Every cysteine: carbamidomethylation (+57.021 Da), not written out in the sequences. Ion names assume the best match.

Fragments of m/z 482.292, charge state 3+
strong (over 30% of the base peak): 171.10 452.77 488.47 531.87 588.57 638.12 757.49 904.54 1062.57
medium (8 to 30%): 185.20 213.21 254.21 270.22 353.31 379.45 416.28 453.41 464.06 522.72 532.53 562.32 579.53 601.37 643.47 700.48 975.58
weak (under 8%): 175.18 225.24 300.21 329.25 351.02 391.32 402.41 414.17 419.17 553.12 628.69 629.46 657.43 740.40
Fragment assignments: y1 +R (175.18), y3 +KL (416.28), y5 +LN (643.47), y6 +G (700.48), y6^2 (351.02), y7 +G (757.49), y7^2 (379.45), y8 +F (904.54), y8^2 (452.77), y9 +A (975.58), y9^2 (488.47), y10 +S (1062.57), y10^2 (531.87), y11^2 +L (588.57), y12^2 +V (638.12), b2 +AV (171.10), b3 +V (270.22), y7-NH3 (740.40), y10-H2O^2 (522.72), b12^2 or y11-H2O^2 (579.53)
Match: AVVLSAFGGLNKLR (prob. 99%)
Modifications: none
Calculated monoisotopic mass: 1443.8562 Da
Protein: Synaptic vesicle membrane protein VAT-1 homolog-like (VAT1L, A0ABM5ETR9)
Protein positions: 57-70
Observed mass: 1443.854 Da
Stretches of unproven order: A1-V2, L10-N11, K12-L13

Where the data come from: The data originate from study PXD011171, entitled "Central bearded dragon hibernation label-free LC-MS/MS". This one is from Pogona vitticeps. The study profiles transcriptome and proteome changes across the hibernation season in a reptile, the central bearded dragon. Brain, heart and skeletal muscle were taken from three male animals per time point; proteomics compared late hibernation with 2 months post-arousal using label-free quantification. Tissue homogenized in RIPA buffer with protease inhibitors, trypsin digestion, nanoLC C18 60 min gradient, Orbitrap Fusion Lumos positive DDA, HCD with ion-trap MS2, label-free quantification, Mascot search. The protein sample was treated with trypsin for digestion. Spectra were acquired on Orbitrap Fusion Lumos. Fragments were measured at unit resolution, so match them within 0.5 m/z.